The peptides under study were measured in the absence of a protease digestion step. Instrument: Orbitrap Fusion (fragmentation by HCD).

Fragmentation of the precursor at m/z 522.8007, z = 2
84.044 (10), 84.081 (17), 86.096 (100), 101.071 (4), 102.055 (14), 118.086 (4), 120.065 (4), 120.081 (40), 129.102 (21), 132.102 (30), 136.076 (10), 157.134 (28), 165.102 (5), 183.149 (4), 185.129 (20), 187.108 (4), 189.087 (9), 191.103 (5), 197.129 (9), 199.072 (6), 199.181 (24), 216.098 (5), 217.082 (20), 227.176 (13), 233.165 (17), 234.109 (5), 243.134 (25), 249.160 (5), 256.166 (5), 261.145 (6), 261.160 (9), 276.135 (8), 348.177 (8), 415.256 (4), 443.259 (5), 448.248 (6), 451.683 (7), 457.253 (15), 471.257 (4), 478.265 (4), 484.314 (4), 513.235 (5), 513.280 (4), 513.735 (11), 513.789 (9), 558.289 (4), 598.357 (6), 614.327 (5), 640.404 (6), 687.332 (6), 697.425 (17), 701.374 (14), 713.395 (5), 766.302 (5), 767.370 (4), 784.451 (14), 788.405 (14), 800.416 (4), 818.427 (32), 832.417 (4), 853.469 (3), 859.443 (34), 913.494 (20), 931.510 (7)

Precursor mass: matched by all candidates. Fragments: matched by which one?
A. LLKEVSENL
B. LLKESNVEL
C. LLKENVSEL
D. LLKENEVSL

C: LLKENVSEL.

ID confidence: 99%
Ions assigned: y1 at 132.10 | y2 at 261.15 | y3 at 348.18 | y7 at 818.43 | y8 at 931.51 | b2 at 227.18 | b4 at 484.31 | b5 at 598.36 | b6 at 697.43 | b7 at 784.45 | b8 at 913.49 | b8 2+ at 457.25 | y2-H2O at 243.13 | y7-H2O at 800.42 | b8-H2O 2+ at 448.25 | a2 at 199.18 | internal VS at 187.11 | internal SE-CO at 189.09 | internal SE-H2O at 199.07 | internal SE at 217.08 | internal KENV at 471.26 | immonium E-H2O at 84.04 | immonium K-NH3 at 84.08 | immonium L/I at 86.10 | immonium E at 102.06